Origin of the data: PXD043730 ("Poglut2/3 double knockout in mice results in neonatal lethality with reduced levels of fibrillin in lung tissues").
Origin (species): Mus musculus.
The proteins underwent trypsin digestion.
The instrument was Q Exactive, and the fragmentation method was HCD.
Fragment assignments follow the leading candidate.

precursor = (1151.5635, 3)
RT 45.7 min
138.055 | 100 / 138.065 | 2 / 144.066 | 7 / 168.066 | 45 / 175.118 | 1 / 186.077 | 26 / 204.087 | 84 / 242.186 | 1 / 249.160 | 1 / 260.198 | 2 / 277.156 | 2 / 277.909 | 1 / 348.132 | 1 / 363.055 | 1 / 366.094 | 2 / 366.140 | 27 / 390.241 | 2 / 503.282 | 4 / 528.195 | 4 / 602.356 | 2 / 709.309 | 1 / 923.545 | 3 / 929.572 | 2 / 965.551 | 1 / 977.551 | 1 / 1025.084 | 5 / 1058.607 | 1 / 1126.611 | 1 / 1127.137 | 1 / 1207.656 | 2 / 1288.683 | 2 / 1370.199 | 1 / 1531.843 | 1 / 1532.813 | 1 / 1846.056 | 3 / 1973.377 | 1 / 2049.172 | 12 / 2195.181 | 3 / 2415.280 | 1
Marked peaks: 260.198 = y2, 503.282 = y4, 602.356 = y5, 929.572 = y8, 1058.607 = y9, 277.156 = b2, 390.241 = b3, 242.186 = y2-H2O, 249.160 = a2, 138.055 = HexNAc fragment, 144.066 = HexNAc fragment, 168.066 = HexNAc-2H2O, 186.077 = HexNAc-H2O, 204.087 = HexNAc, 366.140 = HexHexNAc, 528.195 = Hex2HexNAc, 923.545 = Y0++, 1025.084 = Y1++, 1207.656 = Y3++, 1288.683 = Y4++, 2049.172 = Y1
Top hit: IYLKGVN[Glycan:HexNAc4Hex4Fuc1]ETLLVNELK (fairly confident)
Monoisotopic mass: 3451.6478 Da | Precursor mass error: +6.0 ppm | Intensity explained: 93% | Backbone bonds with an ion: 7 of 15 | Protein: Periostin (Postn, Q62009) | Observed mass: 3451.669 Da | Order not shown by the fragments: I1-Y2, K4-N7, T9-L11, N13-E14, L15-K16